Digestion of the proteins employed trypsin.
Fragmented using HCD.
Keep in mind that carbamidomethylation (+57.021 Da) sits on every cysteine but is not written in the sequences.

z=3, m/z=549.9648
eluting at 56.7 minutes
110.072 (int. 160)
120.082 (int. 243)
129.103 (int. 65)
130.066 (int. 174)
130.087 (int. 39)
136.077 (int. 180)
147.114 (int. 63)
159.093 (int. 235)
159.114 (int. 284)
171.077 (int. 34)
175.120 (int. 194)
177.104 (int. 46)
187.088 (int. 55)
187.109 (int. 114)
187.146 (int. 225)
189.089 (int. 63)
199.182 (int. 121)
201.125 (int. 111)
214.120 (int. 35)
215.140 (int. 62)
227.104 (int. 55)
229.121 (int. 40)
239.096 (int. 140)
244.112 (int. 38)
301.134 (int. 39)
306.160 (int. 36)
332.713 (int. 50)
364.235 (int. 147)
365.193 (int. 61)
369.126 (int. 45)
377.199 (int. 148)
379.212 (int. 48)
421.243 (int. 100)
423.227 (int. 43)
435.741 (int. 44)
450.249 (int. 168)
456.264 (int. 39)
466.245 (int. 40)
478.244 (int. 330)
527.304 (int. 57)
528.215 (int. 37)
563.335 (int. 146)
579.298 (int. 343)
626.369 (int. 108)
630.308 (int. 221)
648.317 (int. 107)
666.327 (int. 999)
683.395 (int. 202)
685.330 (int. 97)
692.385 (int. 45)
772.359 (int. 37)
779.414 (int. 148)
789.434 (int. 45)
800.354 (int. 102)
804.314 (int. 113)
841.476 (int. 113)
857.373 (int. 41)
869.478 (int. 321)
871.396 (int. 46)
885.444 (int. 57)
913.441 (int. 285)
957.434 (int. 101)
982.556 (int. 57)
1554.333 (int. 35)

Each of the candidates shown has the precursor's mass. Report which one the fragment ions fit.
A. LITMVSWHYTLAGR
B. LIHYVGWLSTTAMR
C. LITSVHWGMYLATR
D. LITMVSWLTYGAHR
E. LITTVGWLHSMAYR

Answer: B (LIHYVGWLSTTAMR). The number of matched b and y ions is 1 for A, 13 for B, 1 for C, 1 for D and 1 for E.

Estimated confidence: 0.99
Identified fragments:
m/z 110.072: H immonium
m/z 136.077: Y immonium
m/z 159.093: W immonium
m/z 171.077: int ST-H2O
m/z 175.120: y1
m/z 189.089: int ST
m/z 199.182: a2
m/z 201.125: int LS
m/z 244.112: int GW
m/z 301.134: int HY
m/z 306.160: y2
m/z 364.235: b3
m/z 377.199: y3
m/z 456.264: int VGWL
m/z 478.244: y4
m/z 527.304: b4
m/z 579.298: y5
m/z 626.369: b5
m/z 648.317: y6-H2O
m/z 666.327: y6
m/z 683.395: b6
m/z 779.414: y7
m/z 841.476: a7
m/z 869.478: b7
m/z 982.556: b8